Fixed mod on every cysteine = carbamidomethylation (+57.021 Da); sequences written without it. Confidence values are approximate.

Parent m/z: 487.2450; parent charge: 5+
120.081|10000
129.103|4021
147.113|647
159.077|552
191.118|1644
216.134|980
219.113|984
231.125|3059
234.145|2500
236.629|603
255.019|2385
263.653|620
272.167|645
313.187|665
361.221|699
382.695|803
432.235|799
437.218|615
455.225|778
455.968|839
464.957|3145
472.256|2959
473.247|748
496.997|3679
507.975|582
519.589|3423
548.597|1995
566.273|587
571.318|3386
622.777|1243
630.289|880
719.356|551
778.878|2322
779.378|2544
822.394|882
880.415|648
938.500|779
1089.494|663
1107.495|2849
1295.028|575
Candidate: KSQQVFASPSKHPMDSKGEESK
Match confidence: probable
Theoretical neutral mass: 2431.1802 Da
Precursor error: +3.5 ppm
Bond coverage: 10 of 21
From protein: Uncharacterized protein KIAA0930 (KIAA0930, Q6ICG6)
Protein positions: 136-157
Organism: Homo sapiens
Observed mass: 2431.189 Da
Ion assignments:
m/z 120.081: imm F
m/z 129.103: y1-H2O
m/z 147.113: y1
m/z 159.077: internal AS
m/z 191.118: internal FA-CO
m/z 216.134: b2
m/z 219.113: internal FA
m/z 234.145: y2
m/z 236.629: b4²⁺
m/z 313.187: internal PSK
m/z 382.695: y7²⁺
m/z 455.225: b4-NH3
m/z 472.256: b4
m/z 519.589: y14³⁺
m/z 548.597: y15³⁺
m/z 571.318: b5
m/z 622.777: y11²⁺
m/z 778.878: y14²⁺
m/z 779.378: y14²⁺ 13C
m/z 822.394: y15²⁺
m/z 1089.494: y10-H2O
m/z 1107.495: y10

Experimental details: Species: Homo sapiens. Enzyme: trypsin. Which fragmentation method? HCD.